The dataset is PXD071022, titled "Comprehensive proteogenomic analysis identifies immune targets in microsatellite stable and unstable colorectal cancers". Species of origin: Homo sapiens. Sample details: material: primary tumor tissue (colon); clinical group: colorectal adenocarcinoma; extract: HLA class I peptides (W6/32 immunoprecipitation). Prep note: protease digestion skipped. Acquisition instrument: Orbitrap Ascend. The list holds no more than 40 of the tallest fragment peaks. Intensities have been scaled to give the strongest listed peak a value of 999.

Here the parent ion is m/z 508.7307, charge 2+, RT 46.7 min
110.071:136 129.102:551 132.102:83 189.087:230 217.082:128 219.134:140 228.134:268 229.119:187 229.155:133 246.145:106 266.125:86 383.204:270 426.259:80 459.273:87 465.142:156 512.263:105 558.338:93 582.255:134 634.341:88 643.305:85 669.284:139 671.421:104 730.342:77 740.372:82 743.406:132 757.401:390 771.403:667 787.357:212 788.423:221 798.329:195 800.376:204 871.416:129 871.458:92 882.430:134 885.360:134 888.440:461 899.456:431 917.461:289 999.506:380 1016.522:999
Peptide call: SEDSHLESL
Chance of being right: 99%
Formula: C41H65N11O19; Calculated monoisotopic mass: 1015.4458 Da; Mass error: +1.0 ppm; Explained intensity: 16%; From protein: Microtubule-associated protein 4 (MAP4, P27816); Residues: 602-610; Species: Homo sapiens; Precursor neutral mass: 1015.447 Da
Fragment matches:
110.071 136 immonium H
129.102 551 ?
132.102 83 y1
189.087 230 a2
217.082 128 b2
219.134 140 y2
228.134 268 ?
229.119 187 ?
229.155 133 ?
246.145 106 ?
266.125 86 ?
383.204 270 ?
426.259 80 ?
459.273 87 ?
465.142 156 ?
512.263 105 ?
558.338 93 ?
582.255 134 ?
634.341 88 ?
643.305 85 ?
669.284 139 b6
671.421 104 ?
730.342 77 ?
740.372 82 ?
743.406 132 ?
757.401 390 ?
771.403 667 ?
787.357 212 ?
788.423 221 ?
798.329 195 b7
800.376 204 y7
871.416 129 ?
871.458 92 ?
882.430 134 ?
885.360 134 b8
888.440 461 ?
899.456 431 ?
917.461 289 ?
999.506 380 ?
1016.522 999 ?
Apparently also in the isolation window: KMFQVHQV/2 at m/z 508.77, with y2 246.145, y3 383.204, b5 634.341, y6 757.401, b6 771.403, y7 888.440, b7 899.456